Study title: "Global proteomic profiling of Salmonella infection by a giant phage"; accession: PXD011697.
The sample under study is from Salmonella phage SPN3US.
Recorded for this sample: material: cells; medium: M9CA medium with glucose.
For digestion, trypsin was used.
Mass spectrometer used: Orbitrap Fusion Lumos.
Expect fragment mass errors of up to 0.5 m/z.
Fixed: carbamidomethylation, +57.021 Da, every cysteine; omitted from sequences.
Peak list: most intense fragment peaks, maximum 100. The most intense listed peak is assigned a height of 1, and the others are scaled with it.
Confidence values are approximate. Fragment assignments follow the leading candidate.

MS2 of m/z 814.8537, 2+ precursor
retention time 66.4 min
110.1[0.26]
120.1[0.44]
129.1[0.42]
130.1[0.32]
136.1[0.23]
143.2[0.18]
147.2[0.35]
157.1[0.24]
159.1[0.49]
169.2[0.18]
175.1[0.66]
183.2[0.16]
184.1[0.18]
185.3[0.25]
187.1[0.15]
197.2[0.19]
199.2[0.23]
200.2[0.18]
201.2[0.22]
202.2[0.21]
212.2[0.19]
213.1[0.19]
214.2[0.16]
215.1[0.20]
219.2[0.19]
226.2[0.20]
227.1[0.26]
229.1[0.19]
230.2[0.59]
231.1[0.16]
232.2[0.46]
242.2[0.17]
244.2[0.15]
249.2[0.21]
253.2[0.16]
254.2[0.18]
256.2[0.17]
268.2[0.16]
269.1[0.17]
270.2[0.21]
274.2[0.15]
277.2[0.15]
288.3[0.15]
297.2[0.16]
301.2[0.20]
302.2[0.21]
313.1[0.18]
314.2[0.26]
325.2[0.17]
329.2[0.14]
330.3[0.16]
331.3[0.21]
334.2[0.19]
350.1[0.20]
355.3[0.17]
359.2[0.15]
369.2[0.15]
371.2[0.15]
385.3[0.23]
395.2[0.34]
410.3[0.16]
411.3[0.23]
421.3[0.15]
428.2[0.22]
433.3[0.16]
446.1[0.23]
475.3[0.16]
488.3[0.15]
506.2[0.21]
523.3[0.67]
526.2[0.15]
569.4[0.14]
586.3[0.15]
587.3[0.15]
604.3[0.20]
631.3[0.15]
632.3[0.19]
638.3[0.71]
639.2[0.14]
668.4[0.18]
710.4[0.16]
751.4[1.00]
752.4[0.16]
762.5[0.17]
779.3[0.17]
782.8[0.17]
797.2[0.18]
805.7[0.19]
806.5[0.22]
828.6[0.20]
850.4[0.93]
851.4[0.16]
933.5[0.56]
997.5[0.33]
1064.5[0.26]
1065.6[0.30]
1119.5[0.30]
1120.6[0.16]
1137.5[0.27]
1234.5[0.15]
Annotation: 136.1 (immonium Y), 159.1 (immonium W), 175.1 (y_1), 213.1 (b_2-NH3), 215.1 (y_2-NH3), 230.2 (b_2), 232.2 (y_2), 313.1 (b_3-H2O), 314.2 (b_3-NH3), 331.3 (b_3), 395.2 (y_3), 428.2 (b_4-H2O), 446.1 (b_4), 506.2 (y_4-NH3), 523.3 (y_4), 604.3 (a_5), 632.3 (b_5), 638.3 (y_5), 639.2 (y_5 iso1), 751.4 (y_6), 752.4 (y_6 iso1), 779.3 (b_6), 850.4 (y_7), 851.4 (y_7 iso1), 997.5 (y_8), 1234.5 (b_10)
Top hit: NDTDWM(+15.99)VLDQYGR
P(correct): 0.99
Next best: nothing close
PTMs: oxidation on M6 | Chemical formula: C69H101N19O25S | Theoretical neutral mass: 1627.6937 Da | Precursor error: -0.5 ppm | Bonds covered: 11 of 12 | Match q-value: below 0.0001 | Organism: Salmonella phage